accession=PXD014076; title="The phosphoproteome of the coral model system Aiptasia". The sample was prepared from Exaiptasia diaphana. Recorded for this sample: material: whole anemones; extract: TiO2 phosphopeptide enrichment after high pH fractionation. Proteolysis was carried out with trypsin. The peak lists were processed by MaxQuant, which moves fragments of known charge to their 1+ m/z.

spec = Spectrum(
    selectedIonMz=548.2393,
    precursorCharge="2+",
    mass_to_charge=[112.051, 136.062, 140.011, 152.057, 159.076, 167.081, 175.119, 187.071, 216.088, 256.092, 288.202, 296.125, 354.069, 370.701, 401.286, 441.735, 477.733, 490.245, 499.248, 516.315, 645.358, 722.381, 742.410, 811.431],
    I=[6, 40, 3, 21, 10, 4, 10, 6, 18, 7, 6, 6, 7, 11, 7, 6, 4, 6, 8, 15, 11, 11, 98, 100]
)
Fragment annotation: y1 +R at 175.119, y2 +I at 288.202, y3 +L at 401.286, y4 +D at 516.315, y5 +E at 645.358, y6 +P at 742.410, b2 +DA at 187.071, b3 +S(ph) at 354.069, y7-H3PO4 at 811.431, y8-H3PO4 2+ at 441.735, b3-H3PO4 at 256.092, a2 at 159.076, p-H3PO4 2+ at 499.248
Peptide: DAS(ph)PEDLIR
Match probability: 99%
Modified residues: phosphorylation on S3
Chemical formula: C42H71N12O20P
Mass error: -0.4 ppm
Share of listed intensity explained: 69%
Backbone bonds with an ion: 7 of 8
From protein: Talin (A0A913YQ65)
Neutral mass: 1094.464 Da